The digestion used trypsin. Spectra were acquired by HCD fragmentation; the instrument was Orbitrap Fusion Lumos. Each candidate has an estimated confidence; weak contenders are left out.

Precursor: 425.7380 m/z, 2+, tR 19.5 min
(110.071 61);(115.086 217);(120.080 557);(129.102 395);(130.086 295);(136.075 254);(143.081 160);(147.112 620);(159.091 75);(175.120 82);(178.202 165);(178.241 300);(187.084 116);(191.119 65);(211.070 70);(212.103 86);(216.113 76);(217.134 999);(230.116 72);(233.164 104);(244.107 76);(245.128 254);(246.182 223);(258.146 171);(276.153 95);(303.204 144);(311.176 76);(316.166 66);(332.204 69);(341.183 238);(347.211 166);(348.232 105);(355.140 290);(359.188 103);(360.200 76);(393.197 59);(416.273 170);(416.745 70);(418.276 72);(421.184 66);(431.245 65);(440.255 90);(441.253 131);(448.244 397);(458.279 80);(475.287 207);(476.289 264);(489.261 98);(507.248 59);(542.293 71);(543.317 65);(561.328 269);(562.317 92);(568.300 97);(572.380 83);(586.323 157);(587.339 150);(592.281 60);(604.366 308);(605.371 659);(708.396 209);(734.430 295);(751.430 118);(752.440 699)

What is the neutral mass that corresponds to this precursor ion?
849.461 Da, calculated as (m/z − 1.00728) × 2.

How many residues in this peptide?
Number of residues: 8.

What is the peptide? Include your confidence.
AAFLTAEK
Match probability: 98%
Could also be: -

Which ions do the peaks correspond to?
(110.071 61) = n/a;(115.086 217) = a2;(120.080 557) = imm F;(129.102 395) = y1-H2O;(130.086 295) = y1-NH3;(136.075 254) = n/a;(143.081 160) = b2;(147.112 620) = y1;(159.091 75) = n/a;(175.120 82) = n/a;(178.202 165) = n/a;(178.241 300) = n/a;(187.084 116) = n/a;(191.119 65) = n/a;(211.070 70) = n/a;(212.103 86) = n/a;(216.113 76) = y4-NH3^2;(217.134 999) = n/a;(230.116 72) = n/a;(233.164 104) = n/a;(244.107 76) = n/a;(245.128 254) = n/a;(246.182 223) = n/a;(258.146 171) = y2-H2O;(276.153 95) = y2;(303.204 144) = n/a;(311.176 76) = n/a;(316.166 66) = n/a;(332.204 69) = n/a;(341.183 238) = n/a;(347.211 166) = n/a;(348.232 105) = n/a;(355.140 290) = n/a;(359.188 103) = n/a;(360.200 76) = n/a;(393.197 59) = n/a;(416.273 170) = n/a;(416.745 70) = n/a;(418.276 72) = n/a;(421.184 66) = n/a;(431.245 65) = n/a;(440.255 90) = n/a;(441.253 131) = n/a;(448.244 397) = y4;(458.279 80) = n/a;(475.287 207) = n/a;(476.289 264) = n/a;(489.261 98) = n/a;(507.248 59) = n/a;(542.293 71) = n/a;(543.317 65) = y5-H2O;(561.328 269) = y5;(562.317 92) = n/a;(568.300 97) = n/a;(572.380 83) = n/a;(586.323 157) = n/a;(587.339 150) = n/a;(592.281 60) = n/a;(604.366 308) = n/a;(605.371 659) = n/a;(708.396 209) = y6;(734.430 295) = n/a;(751.430 118) = n/a;(752.440 699) = n/a

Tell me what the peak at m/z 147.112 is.
Assignment for m/z 147.112: y1, i.e. the last residue (K), charge 1+.

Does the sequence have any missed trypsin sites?
None.

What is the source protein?
Uncharacterized protein (I4F81_008614, A0ACC3C810, Pyropia yezoensis), residues 104 to 111.